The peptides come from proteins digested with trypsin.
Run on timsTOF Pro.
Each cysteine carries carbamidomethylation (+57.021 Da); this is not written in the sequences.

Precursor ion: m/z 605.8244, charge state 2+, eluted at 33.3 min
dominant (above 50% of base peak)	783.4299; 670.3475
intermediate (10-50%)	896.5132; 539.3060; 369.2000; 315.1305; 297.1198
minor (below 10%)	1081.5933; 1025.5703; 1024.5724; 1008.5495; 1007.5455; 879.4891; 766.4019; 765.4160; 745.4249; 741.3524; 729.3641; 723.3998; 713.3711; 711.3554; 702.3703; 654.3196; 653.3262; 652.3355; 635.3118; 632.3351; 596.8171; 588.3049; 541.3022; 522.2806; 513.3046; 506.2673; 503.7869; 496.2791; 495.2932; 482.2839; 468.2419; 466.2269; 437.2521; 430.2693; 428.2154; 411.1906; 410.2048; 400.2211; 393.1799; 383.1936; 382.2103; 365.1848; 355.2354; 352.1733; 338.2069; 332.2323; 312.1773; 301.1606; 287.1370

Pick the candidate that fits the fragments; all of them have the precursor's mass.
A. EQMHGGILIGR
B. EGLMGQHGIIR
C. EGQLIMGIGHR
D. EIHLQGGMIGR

Chosen: C (EGQLIMGIGHR). b and y ion matches: 2 for A, 3 for B, 13 for C and 2 for D.

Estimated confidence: 99%
Marked peaks: y6 670.35, y7 783.43, y5 539.31, y8 896.51, b3-H2O 297.12, b3 315.13, y3 369.20, y6-NH3 653.33, b5 541.30, b4 428.22, b4-H2O 410.20, a4 400.22, prec-H2O^2+ 596.82, y5-NH3 522.28, y7-NH3 766.40, y3-NH3 352.17, b4-NH3 411.19, internal QLI 355.24, y10 1081.59, y4 482.28, a5 513.30, y8-NH3 879.49, b7-H2O 711.36, y9 1024.57, a3 287.14, y2 312.18, y9-NH3 isotope 1008.55, y9-NH3 1007.55, b7 729.36